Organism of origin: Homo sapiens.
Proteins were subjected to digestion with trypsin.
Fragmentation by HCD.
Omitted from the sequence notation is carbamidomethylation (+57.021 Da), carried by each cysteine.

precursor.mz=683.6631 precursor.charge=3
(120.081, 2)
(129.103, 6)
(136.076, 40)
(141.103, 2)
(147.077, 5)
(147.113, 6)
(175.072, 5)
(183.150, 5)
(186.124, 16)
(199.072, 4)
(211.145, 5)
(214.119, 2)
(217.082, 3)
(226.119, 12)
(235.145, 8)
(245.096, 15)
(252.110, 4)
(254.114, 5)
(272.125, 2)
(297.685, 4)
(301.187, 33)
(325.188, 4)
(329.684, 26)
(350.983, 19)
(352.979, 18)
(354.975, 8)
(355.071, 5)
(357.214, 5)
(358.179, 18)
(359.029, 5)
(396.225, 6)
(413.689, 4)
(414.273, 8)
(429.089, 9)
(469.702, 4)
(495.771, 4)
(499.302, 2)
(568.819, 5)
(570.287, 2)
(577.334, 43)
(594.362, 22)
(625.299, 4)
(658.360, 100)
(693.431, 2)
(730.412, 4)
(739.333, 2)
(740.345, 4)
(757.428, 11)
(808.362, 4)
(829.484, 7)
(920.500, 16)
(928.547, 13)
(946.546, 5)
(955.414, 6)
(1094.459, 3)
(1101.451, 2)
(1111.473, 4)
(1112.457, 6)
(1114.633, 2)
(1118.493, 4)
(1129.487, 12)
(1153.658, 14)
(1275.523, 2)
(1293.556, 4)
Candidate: SSPLGQNDNSEYVPM(ox)LPGK (99%)
PTMs: oxidation on M15 | Formula: C87H137N23O32S | Share of listed intensity explained: 63% | Bonds covered: 9 of 18 | Species: Homo sapiens | Order not shown by the fragments: L4-Q6, N7-E11, P14-M15, P17-G18
Assignments: 658.360 y6, 136.076 imm. Y, 301.187 y3, 329.684 y6²⁺, 594.362 y6-CH4SO, 358.179 internal PM(ox)L, 920.500 y8, 186.124 y2-H2O, 245.096 internal PM(ox), 1129.487 b11, 757.428 y7, 414.273 y4, 147.113 y1, 1112.457 b11-NH3, 396.225 internal PLGQ, 129.103 y1-H2O, 147.077 a2, 183.150 internal PL-CO, 175.072 b2, 211.145 internal PL, 254.114 b3-H2O, 1111.473 b11-H2O, 199.072 internal SE-H2O, 297.685 y6-CH4SO²⁺, 740.345 y13²⁺, 625.299 internal PLGQND, 217.082 internal SE, 693.431 y7-CH4SO, 272.125 b3, 1275.523 b12-NH3, 570.287 b6